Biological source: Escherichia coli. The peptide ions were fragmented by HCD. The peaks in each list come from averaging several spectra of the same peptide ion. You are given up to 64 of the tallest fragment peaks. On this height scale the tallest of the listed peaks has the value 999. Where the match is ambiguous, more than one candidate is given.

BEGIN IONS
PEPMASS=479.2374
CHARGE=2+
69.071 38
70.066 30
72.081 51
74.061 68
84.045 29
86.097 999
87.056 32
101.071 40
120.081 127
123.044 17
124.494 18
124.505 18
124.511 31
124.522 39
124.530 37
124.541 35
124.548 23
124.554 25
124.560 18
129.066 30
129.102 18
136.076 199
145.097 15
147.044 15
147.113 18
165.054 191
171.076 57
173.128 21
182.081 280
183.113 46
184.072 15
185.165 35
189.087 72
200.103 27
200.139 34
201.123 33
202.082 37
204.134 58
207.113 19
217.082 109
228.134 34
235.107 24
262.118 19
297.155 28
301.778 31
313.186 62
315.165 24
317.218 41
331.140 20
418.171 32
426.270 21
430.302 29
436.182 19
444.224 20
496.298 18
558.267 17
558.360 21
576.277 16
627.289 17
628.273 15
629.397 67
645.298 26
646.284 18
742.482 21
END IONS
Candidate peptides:
1) QVSFNSIY (very high, 99%)
Modifications: none; Molecular formula: C44H64N10O14; Calculated mass: 956.4603 Da; Share of listed intensity explained: 61%; From protein: DNA-directed RNA polymerase subunit beta' (rpoC, P0A8T7); Protein positions: 716-723; Taxon: Escherichia coli; Order not fixed by the main ion series: Q1-V2, F4-N5, S6-I7
Annotated peaks: 182.08 is y1, 228.13 is b2, 315.17 is b3, 576.28 is b5, 297.16 is b3-H2O, 444.22 is b4-H2O, 558.27 is b5-H2O, 645.30 is b6-H2O, 646.28 is b6-NH3, 101.07 is a1, 200.14 is a2, 173.13 is int. SI-CO, 183.11 is int. SI-H2O, 184.07 is int. NS-H2O, 201.12 is int. SI, 202.08 is int. NS, 207.11 is int. SF-CO, 235.11 is int. SF, 262.12 is int. FN, 436.18 is int. SFNS, 72.08 is Imm-V, 84.05 is Imm-Q-NH3, 86.10 is Imm-L/I, 87.06 is Imm-N, 120.08 is Imm-F, 136.08 is Imm-Y